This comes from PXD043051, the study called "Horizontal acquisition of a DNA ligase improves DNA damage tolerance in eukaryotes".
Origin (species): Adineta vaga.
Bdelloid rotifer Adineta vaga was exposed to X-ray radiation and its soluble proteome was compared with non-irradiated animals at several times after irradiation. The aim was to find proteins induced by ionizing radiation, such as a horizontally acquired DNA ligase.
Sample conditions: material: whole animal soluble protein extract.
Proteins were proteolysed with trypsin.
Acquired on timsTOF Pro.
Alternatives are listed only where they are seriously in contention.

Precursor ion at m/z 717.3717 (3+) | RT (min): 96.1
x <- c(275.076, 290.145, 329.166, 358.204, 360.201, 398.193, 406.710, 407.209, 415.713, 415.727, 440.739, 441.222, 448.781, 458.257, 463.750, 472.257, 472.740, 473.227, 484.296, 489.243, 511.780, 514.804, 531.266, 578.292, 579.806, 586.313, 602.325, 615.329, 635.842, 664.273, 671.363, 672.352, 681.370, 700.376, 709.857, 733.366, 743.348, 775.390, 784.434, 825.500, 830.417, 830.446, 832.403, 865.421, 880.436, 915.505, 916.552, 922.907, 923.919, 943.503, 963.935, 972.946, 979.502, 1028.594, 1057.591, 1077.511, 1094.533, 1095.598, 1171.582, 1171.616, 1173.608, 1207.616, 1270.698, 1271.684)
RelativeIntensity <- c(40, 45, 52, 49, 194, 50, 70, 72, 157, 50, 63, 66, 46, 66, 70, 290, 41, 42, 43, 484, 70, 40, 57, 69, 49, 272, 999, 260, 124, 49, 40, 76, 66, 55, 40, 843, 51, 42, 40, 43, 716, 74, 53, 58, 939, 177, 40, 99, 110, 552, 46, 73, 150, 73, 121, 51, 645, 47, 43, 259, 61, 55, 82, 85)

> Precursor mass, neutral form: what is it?
Using (m/z − 1.00728) × 3, the mass is 2149.093 Da.

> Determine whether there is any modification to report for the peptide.
Negative.

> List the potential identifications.
IRDVMTNLIDVFMLEANR
How sure: 99%
Could also be: -

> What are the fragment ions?
360.201 is y(3), 406.710 is b(7)-H2O^2, 407.209 is b(7)-H2O^2+i, 415.713 is b(7)^2, 472.257 is b(8)^2, 489.243 is y(4), 586.313 is b(10)^2, 602.325 is y(5), 615.329 is b(5), 635.842 is b(11)^2, 700.376 is b(12)-H2O^2, 733.366 is y(6), 830.417 is b(7), 880.436 is y(7), 915.505 is a(8), 943.503 is b(8), 979.502 is y(8), 1077.511 is y(9)-NH3, 1094.533 is y(9), 1171.616 is b(10), 1207.616 is y(10), 1270.698 is b(11)

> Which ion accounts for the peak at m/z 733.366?
Peak m/z 733.366 -> y(6): the last 6 residues (MLEANR), charge 1+.

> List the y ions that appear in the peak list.
y3, y4, y5, y6, y7, y8, y9 and y10.